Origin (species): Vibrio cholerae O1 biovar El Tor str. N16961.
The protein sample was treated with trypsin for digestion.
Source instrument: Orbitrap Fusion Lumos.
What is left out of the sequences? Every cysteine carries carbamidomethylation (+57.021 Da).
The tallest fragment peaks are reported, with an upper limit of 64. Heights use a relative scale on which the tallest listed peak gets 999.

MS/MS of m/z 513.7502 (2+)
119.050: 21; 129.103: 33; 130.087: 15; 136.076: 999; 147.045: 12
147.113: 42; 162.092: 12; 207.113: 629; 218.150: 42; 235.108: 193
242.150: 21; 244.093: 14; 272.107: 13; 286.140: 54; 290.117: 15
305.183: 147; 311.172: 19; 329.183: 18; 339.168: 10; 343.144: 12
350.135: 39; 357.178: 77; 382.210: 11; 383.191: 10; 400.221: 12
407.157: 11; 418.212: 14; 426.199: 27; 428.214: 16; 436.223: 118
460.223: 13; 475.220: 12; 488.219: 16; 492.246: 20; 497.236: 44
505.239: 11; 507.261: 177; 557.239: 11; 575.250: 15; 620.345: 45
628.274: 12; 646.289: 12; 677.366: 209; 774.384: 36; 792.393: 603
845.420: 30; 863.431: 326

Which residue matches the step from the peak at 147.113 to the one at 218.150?
The interval measures 71.037 and matches alanine (A), residue mass 71.037.

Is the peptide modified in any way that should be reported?
Modifications to report: none.

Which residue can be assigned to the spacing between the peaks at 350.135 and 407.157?
The gap amounts to 57.022; the matching residue is glycine (G) at residue mass 57.021.

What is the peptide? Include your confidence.
* YADGLAMSAK: firm, 99%

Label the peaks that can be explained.
129.103 → y1-H2O
130.087 → y1-NH3
136.076 → imm Y
147.113 → y1
207.113 → a2
218.150 → y2
235.108 → b2
242.150 → internal GLA
244.093 → internal ADG
272.107 → internal AMS-H2O
286.140 → internal DGL
290.117 → internal AMS
305.183 → y3
350.135 → b3
357.178 → internal ADGL
407.157 → b4
418.212 → y4-H2O
436.223 → y4
505.239 → parent-NH3^2+
507.261 → y5
620.345 → y6
677.366 → y7
774.384 → y8-H2O
792.393 → y8
845.420 → y9-H2O
863.431 → y9

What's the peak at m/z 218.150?
Assignment for m/z 218.150: y2, i.e. the last 2 residues (AK), charge 1+.

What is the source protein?
Tryptophanase (tnaA, Q9KN05), residues 260 to 269.